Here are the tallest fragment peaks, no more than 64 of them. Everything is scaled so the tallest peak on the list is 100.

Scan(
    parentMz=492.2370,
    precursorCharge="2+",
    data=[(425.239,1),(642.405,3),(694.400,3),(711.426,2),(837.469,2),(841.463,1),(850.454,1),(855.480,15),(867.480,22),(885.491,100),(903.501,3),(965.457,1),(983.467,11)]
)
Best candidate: SSS(ph)LRTPR, probability 0.40 or S(ph)SSLRTPR, probability 0.25 or SS(ph)SLRTPR, probability 0.20 or SSSLRT(ph)PR, probability 0.05
Interpreted peaks under the best match:
642.405: y5
711.426: y6-H3PO4
983.467: precursor

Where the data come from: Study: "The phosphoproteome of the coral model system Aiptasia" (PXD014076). The biological source of the sample is Exaiptasia diaphana. Sample conditions: material: whole anemones; extract: TiO2 phosphopeptide enrichment after high pH fractionation. Enzyme: trypsin. Charge deconvolution was applied to those fragments whose charge was readable.